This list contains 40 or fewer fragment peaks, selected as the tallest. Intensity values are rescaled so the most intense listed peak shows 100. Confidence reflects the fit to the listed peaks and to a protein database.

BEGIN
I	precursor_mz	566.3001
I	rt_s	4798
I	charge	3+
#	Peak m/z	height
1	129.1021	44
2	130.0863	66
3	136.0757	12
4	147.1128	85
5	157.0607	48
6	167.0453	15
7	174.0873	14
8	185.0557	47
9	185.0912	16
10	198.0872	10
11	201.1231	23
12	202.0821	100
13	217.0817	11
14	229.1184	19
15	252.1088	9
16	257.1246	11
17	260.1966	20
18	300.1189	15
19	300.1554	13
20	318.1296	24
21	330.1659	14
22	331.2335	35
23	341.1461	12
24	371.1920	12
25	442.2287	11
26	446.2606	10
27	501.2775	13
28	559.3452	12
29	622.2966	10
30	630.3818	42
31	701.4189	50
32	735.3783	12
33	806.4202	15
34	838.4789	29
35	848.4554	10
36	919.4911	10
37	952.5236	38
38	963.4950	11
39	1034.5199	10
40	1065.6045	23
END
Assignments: 147.1128 = y1+ +K | 260.1966 = y2+ +I | 331.2335 = y3+ +A | 446.2606 = y4+ +D | 559.3452 = y5+ +L | 630.3818 = y6+ +A | 701.4189 = y7+ +A | 838.4789 = y8+ +H | 952.5236 = y9+ +N | 1065.6045 = y10+ +L | 202.0821 = b2+ +SN | 129.1021 = y1-H2O+ | 130.0863 = y1-NH3+ | 185.0557 = b2-NH3+ | 174.0873 = a2+ | 201.1231 = int DI-CO | 217.0817 = int TD | 229.1184 = int DI | 252.1088 = int NH | 300.1189 = int TTD-H2O | 300.1554 = int ALD | 318.1296 = int TTD | 330.1659 = int TDI | 371.1920 = int AALD
Candidate sequences:
#1 SNTTDILNHAALDAIK, 99%
Modified residues: none | Explained intensity: 77% | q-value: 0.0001

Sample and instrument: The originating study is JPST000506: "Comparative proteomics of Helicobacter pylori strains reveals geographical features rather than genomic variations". Enzyme used for proteolysis: trypsin.